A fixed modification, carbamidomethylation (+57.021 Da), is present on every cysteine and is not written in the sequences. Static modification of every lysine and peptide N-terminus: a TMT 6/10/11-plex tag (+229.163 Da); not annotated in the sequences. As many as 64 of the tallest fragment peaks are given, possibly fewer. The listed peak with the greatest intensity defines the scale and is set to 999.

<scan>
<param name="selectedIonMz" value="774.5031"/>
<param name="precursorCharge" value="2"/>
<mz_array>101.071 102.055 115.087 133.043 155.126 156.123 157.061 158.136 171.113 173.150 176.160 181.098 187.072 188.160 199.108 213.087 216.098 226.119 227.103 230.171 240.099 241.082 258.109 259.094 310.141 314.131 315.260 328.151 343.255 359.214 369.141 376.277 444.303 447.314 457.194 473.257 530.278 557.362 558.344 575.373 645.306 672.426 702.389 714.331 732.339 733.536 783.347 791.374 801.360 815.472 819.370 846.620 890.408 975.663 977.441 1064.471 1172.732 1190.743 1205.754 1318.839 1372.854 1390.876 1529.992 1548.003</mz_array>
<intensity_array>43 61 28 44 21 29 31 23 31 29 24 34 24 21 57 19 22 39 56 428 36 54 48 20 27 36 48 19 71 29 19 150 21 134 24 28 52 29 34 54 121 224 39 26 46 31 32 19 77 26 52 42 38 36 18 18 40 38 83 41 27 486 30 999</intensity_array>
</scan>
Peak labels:
376.28 y1
733.54 y2
846.62 y3
975.66 y4
1205.75 y6
343.26 b1
444.30 b2
702.39 b4
815.47 b5
1172.73 b6
315.26 a1
1548.00 precursor
102.06 imm E
230.17 tag ion
Putative peptide: LTEELKK
ID confidence: good, 90%
Calculated monoisotopic mass: 1546.9903 Da
Precursor mass error: +0.9 ppm
Backbone bonds with an ion: 6 of 6
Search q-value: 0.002
Residues the ladder does not order: none

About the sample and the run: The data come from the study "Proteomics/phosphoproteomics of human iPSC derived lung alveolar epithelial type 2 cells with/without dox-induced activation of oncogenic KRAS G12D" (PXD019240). Material from Homo sapiens was analysed. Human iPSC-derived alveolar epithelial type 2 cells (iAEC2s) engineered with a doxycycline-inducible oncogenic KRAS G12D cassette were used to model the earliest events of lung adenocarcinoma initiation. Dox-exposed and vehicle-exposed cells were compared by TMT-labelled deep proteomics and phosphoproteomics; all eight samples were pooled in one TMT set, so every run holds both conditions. Conditions of this sample: strain: iPSC line with NKX2-1 GFP and SFTPC tdTomato reporters; material: iPSC-derived alveolar epithelial type 2 cells; genotype: doxycycline-inducible KRAS G12D in AAVS1; extract: whole proteome; tmt mix: doxycycline vs vehicle. enzyme=trypsin. Measurements were performed with Q Exactive HF-X as the instrument. The software merged each recognised isotope cluster into one peak at charge 1.